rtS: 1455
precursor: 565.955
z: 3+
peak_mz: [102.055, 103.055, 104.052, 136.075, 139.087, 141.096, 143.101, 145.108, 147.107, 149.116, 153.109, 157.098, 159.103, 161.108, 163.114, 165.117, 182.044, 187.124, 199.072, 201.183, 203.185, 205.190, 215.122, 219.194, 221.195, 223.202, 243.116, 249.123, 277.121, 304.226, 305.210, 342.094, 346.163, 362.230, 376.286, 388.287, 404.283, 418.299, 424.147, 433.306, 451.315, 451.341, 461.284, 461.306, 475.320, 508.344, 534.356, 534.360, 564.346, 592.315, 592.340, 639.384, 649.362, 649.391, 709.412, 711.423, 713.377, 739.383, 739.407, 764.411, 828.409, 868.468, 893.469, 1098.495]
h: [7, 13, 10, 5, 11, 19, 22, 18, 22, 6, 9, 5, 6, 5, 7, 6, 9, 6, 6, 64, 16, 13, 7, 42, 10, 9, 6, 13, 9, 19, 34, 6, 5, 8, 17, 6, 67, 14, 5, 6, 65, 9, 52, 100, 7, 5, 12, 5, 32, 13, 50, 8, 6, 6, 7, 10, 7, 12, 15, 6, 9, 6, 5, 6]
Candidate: (+304.21)-VGMFEDDM(+15.99)K(+304.21)
Assignment confidence: 0.99
Molecular formula: C59[13C]14H118N16[15N]2O23S2 | Monoisotopic mass: 1694.8469 Da | Matched intensity: 45% | Backbone bonds with an ion: 8 of 8 | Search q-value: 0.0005 | Taxon: Thermococcus eurythermalis
Fragment assignments: y1 at 451.32; y3 at 713.38; y4 at 828.41; b1 at 404.28; b2 at 461.31; b3 at 592.34; b4 at 739.41; b5 at 868.47; b7 at 1098.50; y2-CH4SO at 534.36; y4-CH4SO at 764.41; a1 at 376.29; a2 at 433.31; a3 at 564.35; a4 at 711.42; E immonium at 102.06; M immonium at 104.05; whole tag at 305.21

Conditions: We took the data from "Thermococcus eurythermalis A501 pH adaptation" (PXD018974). The specimen is from Thermococcus eurythermalis. The sample: strain: A501; material: cells; medium: Thermococcales rich medium; time: mid-exponential phase; mixed conditions: pH 4, pH 7 (control), pH 9; genome: CP008887-CP008888. Proteolysis: trypsin. The peptides were measured on TripleTOF 5600.